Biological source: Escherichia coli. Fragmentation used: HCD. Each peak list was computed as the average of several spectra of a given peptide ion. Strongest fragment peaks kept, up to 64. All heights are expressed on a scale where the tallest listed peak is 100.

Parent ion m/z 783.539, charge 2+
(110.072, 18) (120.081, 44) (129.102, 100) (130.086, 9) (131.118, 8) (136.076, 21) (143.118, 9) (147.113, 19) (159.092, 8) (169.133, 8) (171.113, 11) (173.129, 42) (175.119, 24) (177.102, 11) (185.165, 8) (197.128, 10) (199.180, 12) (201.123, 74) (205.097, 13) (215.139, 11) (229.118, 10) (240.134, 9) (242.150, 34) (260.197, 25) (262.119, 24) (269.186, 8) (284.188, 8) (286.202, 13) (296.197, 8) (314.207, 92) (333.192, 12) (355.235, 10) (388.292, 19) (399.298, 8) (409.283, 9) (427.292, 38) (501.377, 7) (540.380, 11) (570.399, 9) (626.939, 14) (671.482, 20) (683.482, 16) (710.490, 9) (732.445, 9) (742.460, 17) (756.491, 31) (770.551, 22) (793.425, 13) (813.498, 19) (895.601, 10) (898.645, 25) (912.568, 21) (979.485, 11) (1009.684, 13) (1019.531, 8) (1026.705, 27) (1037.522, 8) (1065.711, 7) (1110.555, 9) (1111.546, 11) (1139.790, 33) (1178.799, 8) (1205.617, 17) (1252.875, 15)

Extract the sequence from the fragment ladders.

A precursor at m/z 783.539 with charge 2+ means a neutral mass of 1565.063 Da.

For the y series, read from the C-terminus and start from water plus a proton (19.018):
y1 147.113: +128.095 = K
y2 260.197: +113.084 = L/I
y3 388.292: +128.095 = K
y4 501.377: +113.085 = L/I
y6 671.482: +170.105 = perhaps A + V, or G + L/I (order unknown)
y7 770.551: +99.069 = V
y8 898.645: +128.094 = K
y9 1026.705: +128.060 = Q
y10 1139.790: +113.085 = L/I
y11 1252.875: +113.085 = L/I
Beyond the last y ion, up to the whole peptide (MH+): 313.20 = a gap of unknown composition

b-ion ladder, read starting at the N-terminus, from a single proton (1.007):
b2 201.123: +200.116 = perhaps L/I + S, or T + V (order unknown)
b3 314.207: +113.084 = L/I
b4 427.292: +113.085 = L/I
b5 540.380: +113.088 = L/I
b? 895.601: +355.221 = a gap of unknown composition
b? 1065.711: +170.110 = perhaps A + V, or G + L/I (order unknown)
b? 1178.799: +113.088 = L/I
What is left from the last b ion to MH+ less water: 369.26 = a gap of unknown composition

What the steps support is [200.116 Da]LLLQKV[170.110 Da]LKLK; they leave the rest open. L = Leu or Ile.

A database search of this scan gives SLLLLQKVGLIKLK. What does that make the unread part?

- SL: calculated 200.116, observed 200.116
- GL: calculated 170.106, observed 170.110
Its calculated mass is 1565.064 Da, and the precursor gives 1565.063.

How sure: almost certain, 99%
Assigned peaks:
y1-H2O: 129.10
b3: 314.21
b2: 201.12
a2: 173.13
b4: 427.29
internal LQ: 242.15
y10: 1139.79
y9: 1026.71
y2: 260.20
y8: 898.65
y7: 770.55
y6: 671.48
y1: 147.11
y3: 388.29
y12²⁺: 683.48
y11: 1252.88
y11²⁺: 626.94
y9-NH3: 1009.68
b5: 540.38
internal GL: 171.11
internal LLQ: 355.24
b8: 895.60
y1-NH3: 130.09
b4-H2O: 409.28
b13²⁺: 710.49
y10²⁺: 570.40
internal GL-CO: 143.12
b11: 1178.80
a4: 399.30
b3-H2O: 296.20
b10: 1065.71
y4: 501.38